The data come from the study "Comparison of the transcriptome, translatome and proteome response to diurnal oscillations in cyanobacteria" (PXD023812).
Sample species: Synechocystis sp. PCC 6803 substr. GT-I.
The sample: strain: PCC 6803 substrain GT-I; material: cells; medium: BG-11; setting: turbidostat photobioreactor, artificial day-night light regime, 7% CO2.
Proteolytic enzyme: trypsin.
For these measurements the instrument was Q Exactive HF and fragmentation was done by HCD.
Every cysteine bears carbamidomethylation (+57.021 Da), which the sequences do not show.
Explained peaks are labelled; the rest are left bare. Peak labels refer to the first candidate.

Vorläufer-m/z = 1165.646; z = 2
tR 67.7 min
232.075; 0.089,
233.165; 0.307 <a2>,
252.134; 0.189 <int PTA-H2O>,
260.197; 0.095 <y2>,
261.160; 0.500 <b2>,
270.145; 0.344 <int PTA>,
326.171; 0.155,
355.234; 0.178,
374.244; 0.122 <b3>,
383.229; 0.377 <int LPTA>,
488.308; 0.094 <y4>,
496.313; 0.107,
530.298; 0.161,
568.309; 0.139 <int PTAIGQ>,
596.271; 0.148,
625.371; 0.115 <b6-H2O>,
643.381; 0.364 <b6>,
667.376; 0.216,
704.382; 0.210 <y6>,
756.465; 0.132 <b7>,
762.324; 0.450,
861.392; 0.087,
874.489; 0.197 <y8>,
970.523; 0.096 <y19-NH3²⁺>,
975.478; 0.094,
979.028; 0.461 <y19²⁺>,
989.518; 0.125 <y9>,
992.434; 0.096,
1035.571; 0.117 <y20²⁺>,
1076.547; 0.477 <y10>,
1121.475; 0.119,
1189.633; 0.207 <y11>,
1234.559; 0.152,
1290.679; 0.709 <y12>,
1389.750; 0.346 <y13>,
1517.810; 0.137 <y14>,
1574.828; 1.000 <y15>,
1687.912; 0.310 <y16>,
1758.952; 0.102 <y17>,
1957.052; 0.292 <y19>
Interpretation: FILPTAIGQVTISDAVTDEVIK 0.99
Mods: none
Formula: C106H176N24O34
Theoretical neutral mass: 2329.2781 Da
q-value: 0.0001
From protein: 3-dehydroquinate synthase (aroB, P73997)
Location: 336-357
Neutral mass: 2329.277 Da